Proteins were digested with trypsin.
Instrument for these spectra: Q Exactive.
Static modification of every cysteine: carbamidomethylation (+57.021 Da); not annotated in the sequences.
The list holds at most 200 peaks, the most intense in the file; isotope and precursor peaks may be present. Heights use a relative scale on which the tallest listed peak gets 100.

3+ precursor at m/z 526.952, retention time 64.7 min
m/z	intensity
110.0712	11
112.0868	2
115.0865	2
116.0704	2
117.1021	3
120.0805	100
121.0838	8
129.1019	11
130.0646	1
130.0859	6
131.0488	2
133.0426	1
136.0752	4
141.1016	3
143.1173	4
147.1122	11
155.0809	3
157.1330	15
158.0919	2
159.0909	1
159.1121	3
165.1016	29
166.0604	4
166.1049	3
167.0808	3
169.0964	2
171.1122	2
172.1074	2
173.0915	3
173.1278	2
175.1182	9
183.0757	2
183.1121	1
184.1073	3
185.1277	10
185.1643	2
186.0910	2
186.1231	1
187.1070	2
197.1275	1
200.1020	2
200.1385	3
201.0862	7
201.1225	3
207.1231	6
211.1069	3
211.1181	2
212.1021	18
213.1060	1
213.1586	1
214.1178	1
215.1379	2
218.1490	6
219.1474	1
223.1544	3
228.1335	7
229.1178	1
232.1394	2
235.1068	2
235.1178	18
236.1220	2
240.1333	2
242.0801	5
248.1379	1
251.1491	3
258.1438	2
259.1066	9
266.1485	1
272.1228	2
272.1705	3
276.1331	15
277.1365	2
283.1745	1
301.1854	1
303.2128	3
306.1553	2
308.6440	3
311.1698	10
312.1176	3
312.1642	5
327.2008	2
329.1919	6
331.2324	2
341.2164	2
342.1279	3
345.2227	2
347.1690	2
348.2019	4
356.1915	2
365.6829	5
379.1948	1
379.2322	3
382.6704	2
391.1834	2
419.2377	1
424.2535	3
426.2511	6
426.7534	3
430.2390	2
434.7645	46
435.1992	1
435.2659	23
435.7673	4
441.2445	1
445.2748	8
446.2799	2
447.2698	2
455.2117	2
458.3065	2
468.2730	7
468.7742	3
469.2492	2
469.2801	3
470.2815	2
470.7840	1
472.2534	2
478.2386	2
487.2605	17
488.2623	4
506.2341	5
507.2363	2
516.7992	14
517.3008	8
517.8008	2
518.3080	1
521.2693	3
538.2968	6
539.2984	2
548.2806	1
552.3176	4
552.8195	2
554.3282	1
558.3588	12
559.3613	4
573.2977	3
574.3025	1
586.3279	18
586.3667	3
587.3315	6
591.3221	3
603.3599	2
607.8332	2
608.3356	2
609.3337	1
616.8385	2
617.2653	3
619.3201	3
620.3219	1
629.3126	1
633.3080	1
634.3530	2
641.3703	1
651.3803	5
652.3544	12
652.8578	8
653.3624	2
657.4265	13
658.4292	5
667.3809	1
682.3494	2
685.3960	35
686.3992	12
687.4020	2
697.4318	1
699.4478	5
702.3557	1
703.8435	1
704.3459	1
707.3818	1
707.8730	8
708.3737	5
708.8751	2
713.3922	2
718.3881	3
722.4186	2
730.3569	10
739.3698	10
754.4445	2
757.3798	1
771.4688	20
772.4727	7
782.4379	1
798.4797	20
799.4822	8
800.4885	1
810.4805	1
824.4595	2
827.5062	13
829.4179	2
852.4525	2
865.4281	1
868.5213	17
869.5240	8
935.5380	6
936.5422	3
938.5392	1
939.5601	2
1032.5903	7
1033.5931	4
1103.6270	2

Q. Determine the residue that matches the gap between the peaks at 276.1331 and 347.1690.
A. The step is 71.0359; alanine (A) has residue mass 71.0371 and matches it.

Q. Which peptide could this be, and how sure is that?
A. FQAEAPHIVVGTPGR
ID confidence: firm, 99%

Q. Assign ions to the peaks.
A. 175.12 is y1 | 232.14 is y2 | 329.19 is y3 | 165.10 is y3(2+) | 430.24 is y4 | 487.26 is y5 | 586.33 is y6 | 685.40 is y7 | 798.48 is y8 | 935.54 is y9 | 468.27 is y9(2+) | 1032.59 is y10 | 516.80 is y10(2+) | 1103.63 is y11 | 552.32 is y11(2+) | 616.84 is y12(2+) | 652.35 is y13(2+) | 276.13 is b2 | 347.17 is b3 | 391.18 is b7(2+) | 158.09 is y1-17 | 312.16 is y3-17 | 469.25 is y5-18 | 667.38 is y7-18 | 607.83 is y12-18(2+) | 707.38 is y14-18(2+) | 707.87 is y14-17(2+) | 259.11 is b2-17 | 382.67 is b7-17(2+) | 248.14 is a2 | 521.27 is precursor-17(3+) | 141.10 is internal-AP-28 | 155.08 is internal-PG | 169.10 is internal-AP | 172.11 is internal-QA-28 | 173.09 is internal-AE-28 | 183.08 is internal-AE-18 | 185.16 is internal-IV-28 | 200.10 is internal-QA | 201.09 is internal-AE | 207.12 is internal-PH-28 | 213.16 is internal-IV | 223.15 is internal-HI-28 | 235.12 is internal-PH | 240.13 is internal-VGT-18 | 251.15 is internal-HI | 258.14 is internal-VGT | 272.12 is internal-AEA | 306.16 is internal-APH | 348.20 is internal-PHI | 419.24 is internal-APHI | 435.20 is internal-EAPH | 447.27 is internal-PHIV | 603.36 is internal-PHIVVG | 110.07 is imm. H | 112.09 is imm. R-17 | 120.08 is imm. F | 121.08 is imm. F M+1 | 236.12 is internal-PH M+1 | 277.14 is b2 M+1 | 468.77 is y9(2+) M+1 | 469.28 is y9(2+) M+2 | 488.26 is y5 M+1 | 517.30 is y10(2+) M+1 | 517.80 is y10(2+) M+2 | 552.82 is y11(2+) M+1 | 587.33 is y6 M+1 | 608.34 is y12-18(2+) M+1 | 652.86 is y13(2+) M+1 | 653.36 is y13(2+) M+2 | 686.40 is y7 M+1 | 687.40 is y7 M+2 | 708.37 is y14-17(2+) M+1 | 708.88 is y14-17(2+) M+2 | 799.48 is y8 M+1 | 800.49 is y8 M+2 | 936.54 is y9 M+1 | 1033.59 is y10 M+1